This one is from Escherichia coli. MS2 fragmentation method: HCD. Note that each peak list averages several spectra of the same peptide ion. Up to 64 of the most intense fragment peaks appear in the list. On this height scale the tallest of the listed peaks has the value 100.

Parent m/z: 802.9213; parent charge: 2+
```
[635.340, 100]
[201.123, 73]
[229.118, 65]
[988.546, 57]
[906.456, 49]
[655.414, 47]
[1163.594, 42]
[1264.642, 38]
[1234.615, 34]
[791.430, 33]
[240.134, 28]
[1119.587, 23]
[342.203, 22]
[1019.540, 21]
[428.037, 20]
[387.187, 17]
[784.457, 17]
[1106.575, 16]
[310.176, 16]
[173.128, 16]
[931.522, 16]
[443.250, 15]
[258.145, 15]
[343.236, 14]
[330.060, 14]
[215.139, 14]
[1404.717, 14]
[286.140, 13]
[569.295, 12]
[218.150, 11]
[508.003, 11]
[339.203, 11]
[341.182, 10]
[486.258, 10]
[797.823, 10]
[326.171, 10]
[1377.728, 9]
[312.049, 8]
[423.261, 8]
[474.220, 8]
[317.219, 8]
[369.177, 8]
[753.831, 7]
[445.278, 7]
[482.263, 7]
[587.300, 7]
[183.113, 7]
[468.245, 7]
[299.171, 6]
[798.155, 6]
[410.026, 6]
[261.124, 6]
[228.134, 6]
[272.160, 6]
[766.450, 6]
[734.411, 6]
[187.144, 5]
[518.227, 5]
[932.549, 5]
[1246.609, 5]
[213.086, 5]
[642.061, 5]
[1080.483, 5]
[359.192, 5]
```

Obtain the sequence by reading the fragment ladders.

The precursor sits at m/z 802.9213 with charge 2+, so the neutral mass is 1603.828 Da.

The y series goes from the C-terminus, and its starting value is water plus a proton (19.018):
y2 218.150: +199.132 = perhaps A + K (order unknown)
y3 317.219: +99.069 = V
y4 445.278: +128.059 = Q
y6 655.414: +210.136 = perhaps L/I + P (order unknown)
y7 784.457: +129.043 = E
y8 931.522: +147.065 = F
y9 988.546: +57.024 = G
y10 1119.587: +131.041 = M
y11 1234.615: +115.028 = D
y13 1404.717: +170.102 = perhaps A + V, or G + L/I (order unknown)
Intact peptide (MH+) less the final y ion: 200.12 = perhaps L/I + S, or T + V (order unknown)

b ladder, starting at 1.007 for a proton, read from the N-terminus:
b2 201.123: +200.116 = perhaps L/I + S, or T + V (order unknown)
b3 258.145: +57.022 = G
b5 486.258: +228.113 = perhaps D + L/I, or E + V, or M + P (order unknown)

Across the two ladders, b 258.145 to the complement of y 1234.615: 113.08 = L/I

Combined: [200.116]GLDMGFE[210.136]QV[199.132]. These steps give only the mass of each gap. Mass does not tell L from I, so L stands for either.

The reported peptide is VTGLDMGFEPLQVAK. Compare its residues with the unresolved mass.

VT accounts for the 200.116 gap (calc. 200.116).
PL accounts for the 210.136 gap (calc. 210.137).
AK accounts for the 199.132 gap (calc. 199.132).
Peptide mass: 1603.828 Da (calculated).

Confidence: near certain
Fragment annotation:
201.123	b2
988.546	y9
655.414	y6
1234.615	y11
240.134	b3-H2O
1119.587	y10
387.187	int TGLD
784.457	y7
173.128	a2
931.522	y8
258.145	b3
1404.717	y13
286.140	int GLD
218.150	y2
339.203	int PLQ
486.258	b5
317.219	y3
445.278	y4
183.113	b2-H2O
468.245	b5-H2O
299.171	int QVA
272.160	int TGL
766.450	y7-H2O